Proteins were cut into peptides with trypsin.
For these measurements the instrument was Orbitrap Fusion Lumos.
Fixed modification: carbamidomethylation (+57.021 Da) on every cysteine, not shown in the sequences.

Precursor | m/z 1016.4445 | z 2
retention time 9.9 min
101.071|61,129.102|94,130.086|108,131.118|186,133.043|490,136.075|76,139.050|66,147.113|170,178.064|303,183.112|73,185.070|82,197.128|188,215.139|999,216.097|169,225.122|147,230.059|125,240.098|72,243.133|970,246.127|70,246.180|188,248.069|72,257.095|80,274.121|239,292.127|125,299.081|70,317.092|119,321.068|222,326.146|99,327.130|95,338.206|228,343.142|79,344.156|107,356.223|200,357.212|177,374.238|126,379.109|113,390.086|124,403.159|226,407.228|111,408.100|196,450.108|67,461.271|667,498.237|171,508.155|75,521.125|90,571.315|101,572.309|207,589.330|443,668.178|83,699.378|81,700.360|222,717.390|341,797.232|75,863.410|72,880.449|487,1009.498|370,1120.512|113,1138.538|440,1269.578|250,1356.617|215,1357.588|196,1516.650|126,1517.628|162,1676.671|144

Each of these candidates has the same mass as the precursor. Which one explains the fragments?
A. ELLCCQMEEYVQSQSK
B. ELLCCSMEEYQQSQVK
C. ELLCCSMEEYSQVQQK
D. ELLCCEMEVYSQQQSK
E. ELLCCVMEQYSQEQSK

The answer is B. b and y ion matches: 6 for A, 15 for B, 11 for C, 6 for D and 6 for E.

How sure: 99%
Matched peaks: 101.071 immonium Q, 129.102 y1-18, 130.086 y1-17, 133.043 immonium C(cam), 136.075 immonium Y, 147.113 y1, 215.139 a2, 216.097 internal QS, 225.122 b2-18, 230.059 internal CS-18, 243.133 b2, 246.127 internal LC-28, 246.180 y2, 248.069 internal CS, 274.121 internal LC, 292.127 internal YQ, 321.068 internal CC, 326.146 internal QQS-18, 338.206 b3-18, 344.156 internal QQS, 356.223 b3, 357.212 y3-17, 374.238 y3, 379.109 internal CSM, 408.100 internal CCS, 461.271 y4, 498.237 b4-18, 508.155 internal CSME, 571.315 y5-18, 572.309 y5-17, 589.330 y5, 699.378 y6-18, 700.360 y6-17, 717.390 y6, 880.449 y7, 1009.498 y8, 1138.538 y9, 1269.578 y10, 1356.617 y11, 1516.650 y12, 1676.671 y13